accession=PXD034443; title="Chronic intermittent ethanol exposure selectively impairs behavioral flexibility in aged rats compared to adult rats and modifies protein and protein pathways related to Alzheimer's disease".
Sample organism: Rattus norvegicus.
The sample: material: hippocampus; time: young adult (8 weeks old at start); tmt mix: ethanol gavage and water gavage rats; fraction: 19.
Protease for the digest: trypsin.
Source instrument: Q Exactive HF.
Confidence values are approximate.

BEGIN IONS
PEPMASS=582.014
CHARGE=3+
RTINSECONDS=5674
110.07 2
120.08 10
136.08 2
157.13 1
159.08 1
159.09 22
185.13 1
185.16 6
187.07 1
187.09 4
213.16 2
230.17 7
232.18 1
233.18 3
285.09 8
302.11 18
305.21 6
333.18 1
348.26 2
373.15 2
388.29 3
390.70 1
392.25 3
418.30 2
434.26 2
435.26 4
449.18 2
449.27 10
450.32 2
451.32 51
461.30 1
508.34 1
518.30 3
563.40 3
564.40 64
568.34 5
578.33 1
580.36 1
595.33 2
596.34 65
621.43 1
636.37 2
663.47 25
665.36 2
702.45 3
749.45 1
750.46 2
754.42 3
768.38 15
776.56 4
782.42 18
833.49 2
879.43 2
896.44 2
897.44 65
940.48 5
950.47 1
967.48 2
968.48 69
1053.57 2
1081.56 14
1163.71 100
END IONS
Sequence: [TMTpro]-SGFWDALVLK[TMTpro] [0.99]
Mods: a TMTpro tag on the N-terminus and a TMTpro tag on K10 | Elemental formula: C71[13C]14H132N14[15N]4O20 | Calculated monoisotopic mass: 1743.0216 Da | Intensity explained: 72% | Backbone bonds with an ion: 9 of 9 | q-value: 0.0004 | Precursor neutral mass: 1743.020 Da
Peak assignments:
mz,ion
120.08,immonium F
157.13,internal AL-CO
159.08,internal DA-CO
159.09,immonium W
185.13,internal AL
185.16,internal LV-CO
187.07,internal DA
213.16,internal LV
302.11,internal WD
305.21,intact tag
373.15,internal WDA
392.25,b1
449.18,internal FWD
449.27,b2
451.32,y1
564.40,y2
568.34,a3
578.33,b3-H2O
596.34,b3
663.47,y3
754.42,a4
776.56,y4
782.42,b4
879.43,b5-H2O
897.44,b5
940.48,a6
950.47,b6-H2O
968.48,b6
1053.57,a7
1081.56,b7